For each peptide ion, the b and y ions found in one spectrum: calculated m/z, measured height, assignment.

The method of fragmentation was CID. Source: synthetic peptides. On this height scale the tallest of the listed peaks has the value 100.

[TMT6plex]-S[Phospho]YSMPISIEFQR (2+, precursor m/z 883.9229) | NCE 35
303.178; 2 "y2"
397.169; 9 "b1"
450.246; 14 "y3"
560.232; 3 "b2"
579.289; 15 "y4"
604.311; 1 "y10++"
647.264; 5 "b3"
685.842; 5 "y11++"
692.373; 8 "y5"
778.304; 18 "b4"
779.405; 28 "y6"
875.357; 14 "b5"
892.489; 3 "y7"
988.441; 15 "b6"
989.541; 100 "y8"
1120.582; 22 "y9"
1188.557; 2 "b8"
1207.614; 15 "y10"
1317.600; 6 "b9"
1370.677; 21 "y11"
1464.668; 1 "b10"
1592.727; 4 "b11"

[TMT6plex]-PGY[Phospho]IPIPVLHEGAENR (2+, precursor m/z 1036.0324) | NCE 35
384.244; 6 "b2"
418.204; 2 "y3"
489.242; 11 "y4"
546.263; 19 "y5"
617.831; 5 "y11++"
627.274; 23 "b3"
675.306; 9 "y6"
722.899; 2 "y13++"
740.358; 39 "b4"
763.404; 3 "b11++"
791.915; 4 "b12++"
812.365; 18 "y7"
827.434; 3 "b13++"
837.411; 7 "b5"
844.414; 3 "y14++"
872.925; 5 "y15++"
925.449; 19 "y8"
948.977; 4 "b15++"
950.495; 82 "b6"
1024.517; 3 "y9"
1047.548; 2 "b7"
1121.570; 100 "y10"
1146.616; 15 "b8"
1234.654; 2 "y11"
1259.700; 10 "b9"
1331.707; 60 "y12"
1396.759; 8 "b10"
1444.791; 9 "y13"
1525.802; 12 "b11"
1582.823; 1 "b12"
1653.860; 1 "b13"
1687.820; 1 "y14"
1744.842; 5 "y15"
1782.903; 7 "b14"
1896.946; 6 "b15"

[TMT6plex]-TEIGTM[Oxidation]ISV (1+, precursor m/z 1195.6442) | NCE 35
460.260; 28 "b2"
573.345; 35 "b3"
630.366; 16 "b4"
731.414; 33 "b5"
736.391; 4 "y7"
865.434; 3 "y8"
878.449; 61 "b6"
991.533; 100 "b7"
1078.565; 51 "b8"

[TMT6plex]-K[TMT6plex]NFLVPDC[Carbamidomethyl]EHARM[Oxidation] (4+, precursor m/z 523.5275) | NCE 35
265.629; 7 "y4++"
351.239; 7 "b2++"
393.191; 13 "y3"
410.165; 20 "y6++"
424.773; 27 "b3++"
467.679; 17 "y7++"
481.315; 67 "b4++"
502.227; 37 "y12+++"
516.205; 3 "y8++"
530.250; 10 "y4"
530.850; 63 "b5++"
566.973; 13 "b10+++"
587.428; 3 "b1"
590.652; 7 "b11+++"
622.282; 3 "y10++"
636.889; 100 "b7++"
642.686; 10 "b12+++"
659.293; 7 "y5"
716.905; 13 "b8++"
781.426; 20 "b9++"
1031.403; 3 "y8"

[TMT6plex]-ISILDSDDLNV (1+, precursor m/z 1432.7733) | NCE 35
430.286; 4 "b2"
543.370; 12 "b3"
656.454; 16 "b4"
771.481; 69 "b5"
858.513; 7 "b6"
973.540; 51 "b7"
1088.567; 100 "b8"
1090.526; 2 "y10"
1201.651; 48 "b9"
1315.694; 54 "b10"

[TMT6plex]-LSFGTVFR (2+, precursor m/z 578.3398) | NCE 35
175.119; 27 "y1"
322.187; 6 "y2"
343.254; 38 "b1"
421.256; 5 "y3"
430.286; 28 "b2"
522.303; 3 "y4"
634.376; 12 "b4"
726.393; 26 "y6"
735.424; 53 "b5"
813.425; 95 "y7"
834.492; 100 "b6"
981.561; 72 "b7"

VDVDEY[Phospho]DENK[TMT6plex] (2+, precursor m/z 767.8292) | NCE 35
314.171; 7 "b3"
376.276; 63 "y1"
429.198; 16 "b4"
489.213; 11 "y5++"
490.319; 57 "y2"
553.734; 8 "y6++"
558.241; 18 "b5"
611.247; 32 "y7++"
619.361; 28 "y3"
660.782; 100 "y8++"
718.295; 27 "y9++"
734.388; 84 "y4"
801.270; 26 "b6"
916.297; 20 "b7"
977.418; 63 "y5"
1045.340; 21 "b8"
1106.460; 30 "y6"
1159.383; 18 "b9"
1221.487; 39 "y7"
1320.556; 3 "y8"

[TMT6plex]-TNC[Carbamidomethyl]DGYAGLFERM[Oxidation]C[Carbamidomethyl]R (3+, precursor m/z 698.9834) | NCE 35
688.316; 80 "y11++"
720.318; 100 "b4"
777.340; 20 "b5"
1068.462; 20 "b8"

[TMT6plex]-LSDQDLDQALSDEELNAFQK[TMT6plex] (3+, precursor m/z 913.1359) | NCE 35
343.254; 11 "b1"
376.276; 70 "y1"
430.286; 2 "b2"
475.287; 4 "y6++"
504.334; 72 "y2"
539.808; 2 "y7++"
545.313; 4 "b3"
604.330; 4 "y8++"
651.403; 100 "y3"
661.843; 2 "y9++"
673.372; 9 "b4"
722.440; 40 "y4"
761.901; 4 "y11++"
788.399; 15 "b5"
797.420; 6 "y12++"
836.483; 68 "y5"
861.449; 11 "y13++"
901.483; 45 "b6"
949.567; 21 "y6"
975.505; 2 "y15++"
1016.510; 15 "b7"
1078.609; 11 "y7"
1097.047; 4 "y17++"
1144.568; 26 "b8"
1154.561; 2 "y18++"
1198.077; 4 "y19++"
1207.652; 4 "y8"
1215.605; 32 "b9"
1322.679; 4 "y9"
1328.690; 70 "b10"
1409.711; 9 "y10"
1415.722; 15 "b11"
1530.749; 9 "b12"
1659.791; 6 "b13"
1788.834; 9 "b14"
1901.918; 6 "b15"

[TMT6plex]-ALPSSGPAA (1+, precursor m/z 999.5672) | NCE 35
301.207; 17 "b1"
315.166; 1 "y4"
402.198; 6 "y5"
414.291; 87 "b2"
489.230; 4 "y6"
511.344; 7 "b3"
586.283; 100 "y7"
598.376; 23 "b4"
685.408; 48 "b5"
699.367; 53 "y8"
742.430; 75 "b6"
839.482; 3 "b7"
910.520; 64 "b8"